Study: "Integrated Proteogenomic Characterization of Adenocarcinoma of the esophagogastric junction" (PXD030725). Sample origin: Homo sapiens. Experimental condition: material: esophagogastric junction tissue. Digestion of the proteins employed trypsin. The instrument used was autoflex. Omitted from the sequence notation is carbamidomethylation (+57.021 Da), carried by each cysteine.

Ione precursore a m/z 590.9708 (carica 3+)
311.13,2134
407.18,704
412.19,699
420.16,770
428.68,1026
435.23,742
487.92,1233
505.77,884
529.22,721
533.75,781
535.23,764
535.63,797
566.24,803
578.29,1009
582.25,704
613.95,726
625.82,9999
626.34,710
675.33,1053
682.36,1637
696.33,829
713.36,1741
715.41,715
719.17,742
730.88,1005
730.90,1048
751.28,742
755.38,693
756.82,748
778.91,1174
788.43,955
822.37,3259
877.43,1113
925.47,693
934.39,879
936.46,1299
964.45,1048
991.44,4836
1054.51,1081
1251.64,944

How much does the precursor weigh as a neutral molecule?
Result 1769.891 Da; calc: (m/z − 1.00728) × 3.

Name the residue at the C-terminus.
That is arginine (R).

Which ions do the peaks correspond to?
675.33 y5+, 788.43 y6+ +L, 925.47 y7+ +H, 1054.51 y8+ +E, 625.82 y10++ +PV, 682.36 y11++ +I, 730.88 y12++ +P, 311.13 b2+ +YF

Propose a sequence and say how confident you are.
YFPIPVEHLEEEIR
Conf.: firm, 99%
Other candidates: n/a